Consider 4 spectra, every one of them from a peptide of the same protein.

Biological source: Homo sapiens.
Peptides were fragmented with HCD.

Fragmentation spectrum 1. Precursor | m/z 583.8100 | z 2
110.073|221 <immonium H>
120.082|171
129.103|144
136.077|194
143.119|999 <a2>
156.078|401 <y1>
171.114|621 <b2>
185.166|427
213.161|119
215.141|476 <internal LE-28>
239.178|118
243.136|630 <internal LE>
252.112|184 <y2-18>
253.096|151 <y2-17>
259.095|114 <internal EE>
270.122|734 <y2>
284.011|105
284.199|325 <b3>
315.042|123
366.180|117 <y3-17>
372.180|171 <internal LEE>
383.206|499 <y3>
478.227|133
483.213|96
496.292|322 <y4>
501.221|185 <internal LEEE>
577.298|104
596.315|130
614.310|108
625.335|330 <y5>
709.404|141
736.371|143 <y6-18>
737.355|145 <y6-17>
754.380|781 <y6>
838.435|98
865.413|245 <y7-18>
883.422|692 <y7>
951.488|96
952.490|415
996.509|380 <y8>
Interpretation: GILEEEIINH
Certainty: very strong, 99%

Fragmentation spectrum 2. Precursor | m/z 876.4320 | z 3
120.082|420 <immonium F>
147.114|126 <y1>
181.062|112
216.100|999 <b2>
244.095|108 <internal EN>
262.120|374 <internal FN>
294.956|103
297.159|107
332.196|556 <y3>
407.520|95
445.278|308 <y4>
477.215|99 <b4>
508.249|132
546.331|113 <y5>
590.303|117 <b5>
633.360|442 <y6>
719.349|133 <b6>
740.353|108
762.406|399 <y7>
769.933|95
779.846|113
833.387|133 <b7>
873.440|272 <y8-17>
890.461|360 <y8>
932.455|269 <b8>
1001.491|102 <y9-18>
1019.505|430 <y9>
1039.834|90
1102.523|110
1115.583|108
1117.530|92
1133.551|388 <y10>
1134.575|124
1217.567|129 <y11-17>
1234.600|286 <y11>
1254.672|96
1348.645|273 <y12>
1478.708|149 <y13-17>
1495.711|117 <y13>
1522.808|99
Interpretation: SQFNLENVTVFNTNEQESTLGQK
Certainty: very strong, 99%

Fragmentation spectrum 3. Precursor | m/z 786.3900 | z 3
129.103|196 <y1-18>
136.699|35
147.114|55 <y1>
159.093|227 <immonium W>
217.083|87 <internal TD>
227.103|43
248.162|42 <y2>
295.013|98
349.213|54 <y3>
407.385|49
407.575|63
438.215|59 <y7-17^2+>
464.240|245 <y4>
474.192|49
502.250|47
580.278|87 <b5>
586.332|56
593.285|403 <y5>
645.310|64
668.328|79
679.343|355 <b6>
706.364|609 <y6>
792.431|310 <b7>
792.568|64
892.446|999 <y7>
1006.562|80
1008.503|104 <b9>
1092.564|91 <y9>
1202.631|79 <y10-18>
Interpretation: KSSNYVLTDEQSLWIEDTTK
Certainty: strong, 90%

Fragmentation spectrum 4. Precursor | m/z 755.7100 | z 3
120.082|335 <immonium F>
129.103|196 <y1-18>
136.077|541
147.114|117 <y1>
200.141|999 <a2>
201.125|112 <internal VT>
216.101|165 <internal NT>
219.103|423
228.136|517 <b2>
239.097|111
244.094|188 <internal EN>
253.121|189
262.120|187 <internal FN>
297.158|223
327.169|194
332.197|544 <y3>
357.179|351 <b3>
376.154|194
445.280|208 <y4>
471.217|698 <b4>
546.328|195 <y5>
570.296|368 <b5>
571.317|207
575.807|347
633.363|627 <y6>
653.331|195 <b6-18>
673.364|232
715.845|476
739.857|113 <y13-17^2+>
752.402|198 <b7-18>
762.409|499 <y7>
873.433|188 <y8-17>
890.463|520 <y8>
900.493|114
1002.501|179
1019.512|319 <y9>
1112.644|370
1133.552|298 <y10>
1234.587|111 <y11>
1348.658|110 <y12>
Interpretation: NLENVTVFNTNEQESTLGQK
Certainty: very strong, 99%

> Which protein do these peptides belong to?
THO complex subunit 1 (THOC1, Q96FV9).

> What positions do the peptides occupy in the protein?
GILEEEIINH (57-66), SQFNLENVTVFNTNEQESTLGQK (179-201), NLENVTVFNTNEQESTLGQK (182-201), KSSNYVLTDEQSLWIEDTTK (339-358).

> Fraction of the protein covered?
They account for 53 of the protein's 657 residues (8%).